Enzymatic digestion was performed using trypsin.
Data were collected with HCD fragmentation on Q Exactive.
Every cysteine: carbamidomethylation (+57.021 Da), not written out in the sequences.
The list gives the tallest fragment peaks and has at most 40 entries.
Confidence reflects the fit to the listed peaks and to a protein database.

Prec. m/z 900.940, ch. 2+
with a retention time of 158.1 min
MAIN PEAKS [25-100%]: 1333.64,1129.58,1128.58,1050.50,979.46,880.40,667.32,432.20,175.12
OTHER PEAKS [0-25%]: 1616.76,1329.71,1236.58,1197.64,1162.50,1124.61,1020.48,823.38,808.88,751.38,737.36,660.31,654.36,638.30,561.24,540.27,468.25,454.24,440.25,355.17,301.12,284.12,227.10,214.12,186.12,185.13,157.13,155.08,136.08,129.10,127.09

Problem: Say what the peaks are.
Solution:
y1: 175.12
y3: 432.20
y4: 561.24
y5: 660.31
y6: 823.38
y7: 880.40
y8: 979.46
y9: 1050.50
y10: 1236.58
y11: 1333.64
y11++: 667.32
y14: 1616.76
y14++: 808.88
b2: 185.13
b5: 468.25
b7: 751.38
a2: 157.13
a5: 440.25
int. GP-CO: 127.09
int. GP: 155.08
int. PE: 227.10
int. GPE: 284.12
int. PWAV: 454.24
Imm-Y: 136.08

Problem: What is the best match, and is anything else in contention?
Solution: AIGPEPWAVGYVEPCR (near certain, 99%)

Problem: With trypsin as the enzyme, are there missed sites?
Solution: Missed cleavages: none.